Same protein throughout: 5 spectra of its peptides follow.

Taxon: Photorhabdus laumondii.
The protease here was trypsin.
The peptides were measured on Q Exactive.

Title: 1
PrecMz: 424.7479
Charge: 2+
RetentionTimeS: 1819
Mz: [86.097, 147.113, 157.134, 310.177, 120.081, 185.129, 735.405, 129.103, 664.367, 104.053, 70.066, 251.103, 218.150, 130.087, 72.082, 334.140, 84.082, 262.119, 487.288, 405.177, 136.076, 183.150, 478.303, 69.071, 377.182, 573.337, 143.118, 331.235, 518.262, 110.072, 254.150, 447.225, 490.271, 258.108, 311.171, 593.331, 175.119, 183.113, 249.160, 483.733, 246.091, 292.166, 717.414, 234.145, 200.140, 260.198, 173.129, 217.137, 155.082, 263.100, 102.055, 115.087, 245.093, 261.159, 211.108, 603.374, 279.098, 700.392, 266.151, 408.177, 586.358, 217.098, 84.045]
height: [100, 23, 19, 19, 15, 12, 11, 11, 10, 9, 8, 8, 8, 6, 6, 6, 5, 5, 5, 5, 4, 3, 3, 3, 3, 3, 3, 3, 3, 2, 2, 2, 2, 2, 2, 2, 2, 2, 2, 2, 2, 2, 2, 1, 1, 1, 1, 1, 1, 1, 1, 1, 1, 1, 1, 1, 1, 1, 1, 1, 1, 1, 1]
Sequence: IAADFIAK
ID confidence: 99%
Explained peaks:
147.113,y1
218.150,y2
331.235,y3
478.303,y4
593.331,y5
664.367,y6
735.405,y7
185.129,b2
518.262,b5
129.103,y1-H2O
130.087,y1-NH3
200.140,y2-H2O
157.134,a2
490.271,a5
258.108,AAD internal
261.159,FI internal
263.100,DF internal
334.140,ADF internal
405.177,AADF internal
447.225,ADFI internal
84.082,K-NH3 immonium
86.097,L/I immonium
120.081,F immonium

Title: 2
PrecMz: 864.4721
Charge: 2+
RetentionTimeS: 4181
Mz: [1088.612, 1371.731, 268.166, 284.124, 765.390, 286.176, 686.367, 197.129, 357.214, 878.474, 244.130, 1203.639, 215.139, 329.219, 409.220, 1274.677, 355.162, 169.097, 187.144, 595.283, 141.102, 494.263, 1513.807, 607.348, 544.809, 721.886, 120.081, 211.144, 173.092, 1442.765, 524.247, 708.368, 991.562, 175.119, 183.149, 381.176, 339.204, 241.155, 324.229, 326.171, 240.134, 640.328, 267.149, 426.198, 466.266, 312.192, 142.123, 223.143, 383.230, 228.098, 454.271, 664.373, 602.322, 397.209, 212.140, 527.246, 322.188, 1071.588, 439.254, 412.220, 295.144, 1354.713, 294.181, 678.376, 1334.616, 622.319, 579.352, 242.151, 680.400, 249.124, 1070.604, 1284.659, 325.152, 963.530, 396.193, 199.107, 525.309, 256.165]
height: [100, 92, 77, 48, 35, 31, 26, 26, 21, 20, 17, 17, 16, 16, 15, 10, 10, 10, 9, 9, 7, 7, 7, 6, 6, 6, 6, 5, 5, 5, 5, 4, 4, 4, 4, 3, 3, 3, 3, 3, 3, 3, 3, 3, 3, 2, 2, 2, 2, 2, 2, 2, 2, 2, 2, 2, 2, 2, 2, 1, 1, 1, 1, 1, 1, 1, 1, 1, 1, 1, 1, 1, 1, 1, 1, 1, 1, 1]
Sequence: ITAAPADPILGLADSFR
ID confidence: 99%
Explained peaks:
175.119,y1
322.188,y2
409.220,y3
524.247,y4
595.283,y5
708.368,y6
765.390,y7
878.474,y8
991.562,y9
1088.612,y10
544.809,y10^2
1203.639,y11
602.322,y11^2
1274.677,y12
1371.731,y13
686.367,y13^2
1442.765,y14
721.886,y14^2
1513.807,y15
215.139,b2
286.176,b3
357.214,b4
454.271,b5
525.309,b6
640.328,b7
1070.604,y10-H2O
1071.588,y10-NH3
1354.713,y13-NH3
197.129,b2-H2O
268.166,b3-H2O
339.204,b4-H2O
622.319,b7-H2O
187.144,a2
329.219,a4
141.102,AP-CO internal
169.097,AP internal
173.092,TA internal
183.149,PI-CO internal
211.144,PI internal
240.134,AAP internal
242.151,GLA internal
244.130,TAA internal
284.124,PAD internal
324.229,PIL internal
326.171,DPI internal
355.162,APAD internal
381.176,PADP internal
397.209,ADPI internal
439.254,DPIL internal
494.263,PADPI internal
607.348,PADPIL internal
120.081,F immonium

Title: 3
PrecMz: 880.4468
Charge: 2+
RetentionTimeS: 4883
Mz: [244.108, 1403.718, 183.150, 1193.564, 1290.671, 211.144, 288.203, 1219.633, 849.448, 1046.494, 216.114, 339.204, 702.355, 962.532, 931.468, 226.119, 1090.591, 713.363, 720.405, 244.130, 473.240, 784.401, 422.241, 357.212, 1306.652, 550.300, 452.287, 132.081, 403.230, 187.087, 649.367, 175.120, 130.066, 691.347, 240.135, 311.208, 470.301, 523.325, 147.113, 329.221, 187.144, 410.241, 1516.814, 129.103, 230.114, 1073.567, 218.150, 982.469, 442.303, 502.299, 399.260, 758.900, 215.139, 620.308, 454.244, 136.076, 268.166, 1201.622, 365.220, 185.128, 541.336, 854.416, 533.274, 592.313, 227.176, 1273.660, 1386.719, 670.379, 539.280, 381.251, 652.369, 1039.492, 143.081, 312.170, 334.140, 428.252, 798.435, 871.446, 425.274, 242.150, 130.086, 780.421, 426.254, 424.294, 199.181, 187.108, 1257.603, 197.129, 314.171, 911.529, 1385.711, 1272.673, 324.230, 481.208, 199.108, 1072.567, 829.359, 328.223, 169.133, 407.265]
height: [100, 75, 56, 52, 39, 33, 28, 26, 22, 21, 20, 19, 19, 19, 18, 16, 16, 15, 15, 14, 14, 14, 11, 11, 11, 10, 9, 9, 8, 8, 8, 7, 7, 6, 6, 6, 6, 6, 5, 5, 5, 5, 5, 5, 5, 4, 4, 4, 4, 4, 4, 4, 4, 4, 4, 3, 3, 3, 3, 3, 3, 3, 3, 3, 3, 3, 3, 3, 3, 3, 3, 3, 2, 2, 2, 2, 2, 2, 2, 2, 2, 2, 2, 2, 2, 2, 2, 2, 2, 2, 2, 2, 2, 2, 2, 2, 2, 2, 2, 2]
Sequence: GWLPIFDFAYQGFAK
ID confidence: 99%
Explained peaks:
147.113,y1
218.150,y2
365.220,y3
422.241,y4
550.300,y5
713.363,y6
784.401,y7
931.468,y8
1046.494,y9
1193.564,y10
1306.652,y11
702.355,y12^2
758.900,y13^2
244.108,b2
454.244,b4
129.103,y1-H2O
130.086,y1-NH3
533.274,y5-NH3
216.114,a2
426.254,a4
871.446,precursor-H2O^2
183.150,LP-CO internal
211.144,LP internal
324.230,LPI internal
334.140,DFA internal
473.240,PIFD internal
481.208,FDFA internal
620.308,PIFDF internal
691.347,PIFDFA internal
136.076,Y immonium
Further peaks fit a co-eluting peptide: AATILAEQLEAFVDLR/2 at m/z 880.48, with b2 143.081, y1 175.120, b3 244.130, y2 288.203, b4 357.212, y3 403.230, b5 470.301, y4 502.299, b6 541.336, y5 649.367, b7 670.379, y6 720.405, b8 798.435, y7 849.448, b9 911.529, y8 962.532, y9 1090.591, y10 1219.633, y11 1290.671

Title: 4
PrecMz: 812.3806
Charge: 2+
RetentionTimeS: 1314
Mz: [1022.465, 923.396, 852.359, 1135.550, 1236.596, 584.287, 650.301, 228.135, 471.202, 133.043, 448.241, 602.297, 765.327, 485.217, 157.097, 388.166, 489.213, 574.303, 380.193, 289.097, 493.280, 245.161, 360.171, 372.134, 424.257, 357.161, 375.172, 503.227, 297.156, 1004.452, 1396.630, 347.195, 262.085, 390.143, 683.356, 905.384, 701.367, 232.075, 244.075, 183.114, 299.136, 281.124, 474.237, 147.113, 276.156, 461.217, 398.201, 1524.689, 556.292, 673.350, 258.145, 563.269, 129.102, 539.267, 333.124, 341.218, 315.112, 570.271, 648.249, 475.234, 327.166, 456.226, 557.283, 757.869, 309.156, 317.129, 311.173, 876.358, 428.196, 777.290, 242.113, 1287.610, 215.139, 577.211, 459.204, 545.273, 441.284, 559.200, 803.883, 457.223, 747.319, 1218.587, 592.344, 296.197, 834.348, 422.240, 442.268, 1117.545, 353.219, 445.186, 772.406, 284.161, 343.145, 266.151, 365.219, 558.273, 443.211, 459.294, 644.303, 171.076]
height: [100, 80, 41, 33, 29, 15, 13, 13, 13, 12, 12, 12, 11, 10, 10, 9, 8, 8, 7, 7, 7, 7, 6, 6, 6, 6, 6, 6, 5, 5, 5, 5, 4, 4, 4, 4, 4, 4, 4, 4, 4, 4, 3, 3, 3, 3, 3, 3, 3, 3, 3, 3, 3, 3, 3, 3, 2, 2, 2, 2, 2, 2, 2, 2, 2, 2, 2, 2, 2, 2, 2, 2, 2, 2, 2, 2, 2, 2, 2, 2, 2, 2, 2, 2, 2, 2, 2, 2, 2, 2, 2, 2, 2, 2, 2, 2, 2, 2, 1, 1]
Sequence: VGAC(+57.02)TIVASDSDTAEK
ID confidence: 99%
Explained peaks:
147.113,y1
276.156,y2
347.195,y3
448.241,y4
563.269,y5
650.301,y6
765.327,y7
852.359,y8
923.396,y9
1022.465,y10
1135.550,y11
1236.596,y12
1396.630,y13
1524.689,y15
157.097,b2
228.135,b3
388.166,b4
489.213,b5
602.297,b6
701.367,b7
772.406,b8
258.145,y2-H2O
747.319,y7-H2O
834.348,y8-H2O
905.384,y9-H2O
1004.452,y10-H2O
503.227,y10-NH3^2
1117.545,y11-H2O
1218.587,y12-H2O
471.202,b5-H2O
584.287,b6-H2O
683.356,b7-H2O
129.102,a2
360.171,a4
461.217,a5
574.303,a6
215.139,TI internal
232.075,AC(+57.02) internal
244.075,C(+57.02)T-H2O internal
262.085,C(+57.02)T internal
289.097,GAC(+57.02) internal
315.112,AC(+57.02)T-H2O internal
333.124,AC(+57.02)T internal
357.161,C(+57.02)TI-H2O internal
375.172,C(+57.02)TI internal
390.143,GAC(+57.02)T internal
474.237,C(+57.02)TIV internal
133.043,C(cam) immonium
475.234,C(+57.02)TIV internal 13C

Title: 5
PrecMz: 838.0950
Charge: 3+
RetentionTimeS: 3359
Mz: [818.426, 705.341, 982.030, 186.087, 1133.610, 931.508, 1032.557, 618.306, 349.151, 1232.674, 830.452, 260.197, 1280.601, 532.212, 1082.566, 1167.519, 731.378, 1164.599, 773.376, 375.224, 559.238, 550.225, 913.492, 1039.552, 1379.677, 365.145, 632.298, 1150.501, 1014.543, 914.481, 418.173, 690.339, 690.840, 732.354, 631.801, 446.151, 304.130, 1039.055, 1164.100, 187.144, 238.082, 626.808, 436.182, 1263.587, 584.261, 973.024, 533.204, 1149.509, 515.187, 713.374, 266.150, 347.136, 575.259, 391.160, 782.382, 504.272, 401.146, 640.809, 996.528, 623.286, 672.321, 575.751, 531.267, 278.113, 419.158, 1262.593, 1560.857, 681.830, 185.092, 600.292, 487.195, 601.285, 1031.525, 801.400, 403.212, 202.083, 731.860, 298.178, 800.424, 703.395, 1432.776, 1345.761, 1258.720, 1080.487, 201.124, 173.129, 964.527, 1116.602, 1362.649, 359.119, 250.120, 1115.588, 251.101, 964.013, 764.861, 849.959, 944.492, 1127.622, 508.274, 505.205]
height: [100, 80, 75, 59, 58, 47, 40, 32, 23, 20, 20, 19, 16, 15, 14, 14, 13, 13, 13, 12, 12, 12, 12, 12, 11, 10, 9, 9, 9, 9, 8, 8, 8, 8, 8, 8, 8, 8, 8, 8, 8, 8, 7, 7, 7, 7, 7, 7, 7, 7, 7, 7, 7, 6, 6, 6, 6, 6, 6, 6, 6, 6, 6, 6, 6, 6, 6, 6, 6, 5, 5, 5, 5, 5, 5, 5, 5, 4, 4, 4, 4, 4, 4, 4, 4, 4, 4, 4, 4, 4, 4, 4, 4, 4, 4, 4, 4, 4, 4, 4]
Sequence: ANYSNPPAHGASIVTTILSNEDLK
ID confidence: 99%
Explained peaks:
260.197,y2
375.224,y3
504.272,y4
618.306,y5
705.341,y6
818.426,y7
931.508,y8
1032.557,y9
1133.610,y10
1232.674,y11
1345.761,y12
1560.857,y15
982.030,y19^2
1039.055,y20^2
1082.566,y21^2
1164.100,y22^2
186.087,b2
349.151,b3
436.182,b4
550.225,b5
1080.487,b11
1167.519,b12
584.261,b12^2
1280.601,b13
640.809,b13^2
1379.677,b14
690.339,b14^2
601.285,y5-NH3
801.400,y7-NH3
913.492,y8-H2O
914.481,y8-NH3
1014.543,y9-H2O
508.274,y9-NH3^2
1115.588,y10-H2O
973.024,y19-H2O^2
418.173,b4-H2O
419.158,b4-NH3
532.212,b5-H2O
533.204,b5-NH3
1149.509,b12-H2O
1150.501,b12-NH3
575.259,b12-H2O^2
575.751,b12-NH3^2
1262.593,b13-H2O
1263.587,b13-NH3
631.801,b13-H2O^2
632.298,b13-NH3^2
1362.649,b14-NH3
681.830,b14-NH3^2
731.860,b15-H2O^2
732.354,b15-NH3^2
782.382,b16-H2O^2
173.129,SI-CO internal
201.124,SI internal
202.083,SN internal
250.120,NY-CO internal
251.101,YS internal
266.150,PPA internal
278.113,NY internal
347.136,NYS-H2O internal
359.119,NED internal
365.145,NYS internal
403.212,PPAH internal
446.151,SNED internal
531.267,PPAHGA internal
690.840,b14^2 13C
1039.552,y20^2 13C
1116.602,y10-H2O 13C
1164.599,y22^2 13C

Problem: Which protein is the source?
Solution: Aminotransferase (GPY51_00350, A0A6L9JIC2).

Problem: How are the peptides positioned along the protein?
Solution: ITAAPADPILGLADSFR (5-21), IAADFIAK (109-116), GWLPIFDFAYQGFAK (205-219), VGACTIVASDSDTAEK (255-270), ANYSNPPAHGASIVTTILSNEDLK (281-304).

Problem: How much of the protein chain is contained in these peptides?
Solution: Coverage 20% (80/396 residues).